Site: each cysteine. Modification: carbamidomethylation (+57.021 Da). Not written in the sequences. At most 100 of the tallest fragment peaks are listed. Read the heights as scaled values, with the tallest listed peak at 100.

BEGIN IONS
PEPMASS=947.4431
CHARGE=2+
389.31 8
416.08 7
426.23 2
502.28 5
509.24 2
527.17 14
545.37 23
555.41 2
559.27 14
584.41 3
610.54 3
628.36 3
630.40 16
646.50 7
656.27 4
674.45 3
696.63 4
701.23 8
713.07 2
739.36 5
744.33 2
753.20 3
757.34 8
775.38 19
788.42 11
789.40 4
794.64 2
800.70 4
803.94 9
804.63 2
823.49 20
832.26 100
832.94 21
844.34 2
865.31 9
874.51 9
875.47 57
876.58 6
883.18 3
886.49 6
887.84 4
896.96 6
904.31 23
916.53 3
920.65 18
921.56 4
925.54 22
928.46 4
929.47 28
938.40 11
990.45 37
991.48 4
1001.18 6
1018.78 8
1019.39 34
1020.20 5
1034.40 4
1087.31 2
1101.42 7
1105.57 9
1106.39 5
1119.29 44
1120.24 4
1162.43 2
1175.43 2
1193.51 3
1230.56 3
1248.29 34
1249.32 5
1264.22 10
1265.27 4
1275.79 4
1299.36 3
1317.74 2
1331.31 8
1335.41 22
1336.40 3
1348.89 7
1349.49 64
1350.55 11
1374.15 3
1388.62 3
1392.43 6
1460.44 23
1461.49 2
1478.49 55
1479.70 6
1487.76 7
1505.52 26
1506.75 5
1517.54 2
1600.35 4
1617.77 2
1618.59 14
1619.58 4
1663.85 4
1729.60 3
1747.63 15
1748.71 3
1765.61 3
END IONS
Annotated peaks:
* 389.31 = y(3) +LEK
* 502.28 = y(4) +L
* 559.27 = y(5) +G
* 630.40 = y(6) +A
* 701.23 = y(7) +A
* 788.42 = y(8) +S
* 875.47 = y(9) +S
* 990.45 = y(10) +D
* 1119.29 = y(11) +E
* 1248.29 = y(12) +E
* 1349.49 = y(13) +T
* 1478.49 = y(14) +E
* 803.94 = y(15)^2 +K
* 832.26 = y(16)^2 +G
* 896.96 = y(17)^2 +E
* 416.08 = b(4)
* 775.38 = b(7) +ETE
* 904.31 = b(8) +E
* 1019.39 = b(9) +D
* 1193.51 = b(11) +SS
* 1264.22 = b(12) +A
* 1335.41 = b(13) +A
* 1392.43 = b(14) +G
* 1505.52 = b(15) +L
* 1618.59 = b(16) +L
* 1747.63 = b(17) +E
* 874.51 = b(17)^2
* 1101.42 = y(11)-18
* 1230.56 = y(12)-18
* 1460.44 = y(14)-18
* 823.49 = y(16)-18^2
* 527.17 = b(5)-18
* 757.34 = b(7)-18
* 1001.18 = b(9)-18
* 1175.43 = b(11)-18
* 1729.60 = b(17)-18
* 938.40 = p-18^2
* 789.40 = y(8) M+1
* 876.58 = y(9) M+1
* 991.48 = y(10) M+1
* 1020.20 = b(9) M+1
* 1120.24 = y(11) M+1
* 1249.32 = y(12) M+1
* 1265.27 = b(12) M+1
* 1336.40 = b(13) M+1
* 1350.55 = y(13) M+1
* 1619.58 = b(16) M+1
* 1748.71 = b(17) M+1
Top candidate: TEGKETEEDSSAAGLLEK (confidence 0.99)
Chemical formula: C77H128N20O35
Calculated monoisotopic mass: 1892.8851 Da
Precursor mass error: -7.1 ppm
Intensity explained: 73%
Precursor neutral mass: 1892.872 Da
Residues whose order the peaks leave open: none

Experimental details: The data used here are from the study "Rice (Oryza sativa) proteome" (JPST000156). Taxonomy: Oryza sativa. Sample conditions: material: undifferentiated cultured cells; extract: tryptic digest; fraction: IEF fraction 1. The protease used was trypsin. The instrument was LTQ Orbitrap. MS2 resolution: low (0.5 m/z tolerance).